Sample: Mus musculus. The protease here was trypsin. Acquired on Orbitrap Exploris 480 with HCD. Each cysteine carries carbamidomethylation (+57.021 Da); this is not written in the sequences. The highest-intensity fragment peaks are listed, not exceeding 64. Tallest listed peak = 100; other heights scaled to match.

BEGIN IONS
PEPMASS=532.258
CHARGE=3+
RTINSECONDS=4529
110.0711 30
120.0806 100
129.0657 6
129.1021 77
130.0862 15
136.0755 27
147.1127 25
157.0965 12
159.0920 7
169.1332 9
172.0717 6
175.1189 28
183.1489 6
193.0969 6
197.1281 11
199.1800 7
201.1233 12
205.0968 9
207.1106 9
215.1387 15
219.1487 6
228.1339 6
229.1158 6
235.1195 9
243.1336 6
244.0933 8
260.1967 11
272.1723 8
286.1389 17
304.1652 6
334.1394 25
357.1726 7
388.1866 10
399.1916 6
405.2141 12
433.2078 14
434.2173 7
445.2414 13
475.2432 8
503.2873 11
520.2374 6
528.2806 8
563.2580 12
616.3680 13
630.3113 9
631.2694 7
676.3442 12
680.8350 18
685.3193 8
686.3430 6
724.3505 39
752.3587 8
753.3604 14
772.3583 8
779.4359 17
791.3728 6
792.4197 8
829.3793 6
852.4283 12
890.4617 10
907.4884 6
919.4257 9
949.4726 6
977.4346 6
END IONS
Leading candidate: FSNLRADDIEQMR
Match confidence: 99%
PTMs: none; Molecular formula: C66H107N21O23S; Theoretical neutral mass: 1593.7569 Da; Matched intensity: 29%; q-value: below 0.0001; Taxon: Mus musculus; Precursor neutral mass: 1593.752 Da
Identified fragments: 120.0806 F immonium, 175.1189 y1, 207.1106 a2, 434.2173 y3, 563.2580 y4, 676.3442 y5, 680.8350 y11^2, 724.3505 y12^2, 791.3728 y6, 919.4257 b8, 977.4346 y8